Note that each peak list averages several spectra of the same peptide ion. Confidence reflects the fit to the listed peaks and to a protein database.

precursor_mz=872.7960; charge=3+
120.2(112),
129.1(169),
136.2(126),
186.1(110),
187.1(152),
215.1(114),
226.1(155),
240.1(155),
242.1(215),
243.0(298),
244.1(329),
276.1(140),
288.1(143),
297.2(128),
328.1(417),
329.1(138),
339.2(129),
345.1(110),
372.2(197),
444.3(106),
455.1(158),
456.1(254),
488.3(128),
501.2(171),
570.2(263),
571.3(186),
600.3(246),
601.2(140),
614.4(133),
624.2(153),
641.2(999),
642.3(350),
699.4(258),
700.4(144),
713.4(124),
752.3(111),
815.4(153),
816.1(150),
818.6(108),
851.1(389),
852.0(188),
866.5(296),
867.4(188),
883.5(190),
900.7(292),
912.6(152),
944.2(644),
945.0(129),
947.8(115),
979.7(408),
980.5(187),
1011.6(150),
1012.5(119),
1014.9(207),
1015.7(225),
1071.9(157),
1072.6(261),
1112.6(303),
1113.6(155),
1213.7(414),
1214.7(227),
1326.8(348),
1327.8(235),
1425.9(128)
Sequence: C(cam)ALQN(deam)AASVAGM(ox)VLTTQAIVVEKPK
Probability: 0.85
Not ruled out: C(cam)ALQ(deam)NAASVAGM(ox)VLTTQAIVVEKPK (confidence 0.15)
PTMs: carbamidomethylation on C1, deamidation on N5 and oxidation on M12 | Formula: C112H194N30O37S2 | Order taken from the database: C1-L3, G11-M12, A18-I19, P24-K25
Ion assignments for the first candidate:
- y2, 244.1
- y3, 372.2
- y4, 501.2
- y5, 600.3
- y6, 699.4
- y8, 883.5
- y9, 1011.6
- y10, 1112.6
- y11, 1213.7
- y12, 1326.8
- y13, 1425.9
- y13(2+), 713.4
- y15(2+), 815.4
- y16(2+), 851.1
- y17(2+), 900.7
- y18(2+), 944.2
- y19(2+), 979.7
- y20(2+), 1014.9
- y21(2+), 1072.6
- b3, 345.1
- y1-H2O, 129.1
- y2-H2O, 226.1
- y8-NH3, 866.5
- b4-H2O, 455.1
- b4-NH3, 456.1
- b5-H2O, 570.2
- b6-H2O, 641.2
- b6-H2O iso1, 642.3
- y6 iso1, 700.4
- y9 iso1, 1012.5
- y10 iso1, 1113.6
- y11 iso1, 1214.7
- y12 iso1, 1327.8

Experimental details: The analysed material came from Zea mays. Fragmentation used: HCD. Fragment m/z values are accurate only to about 0.5.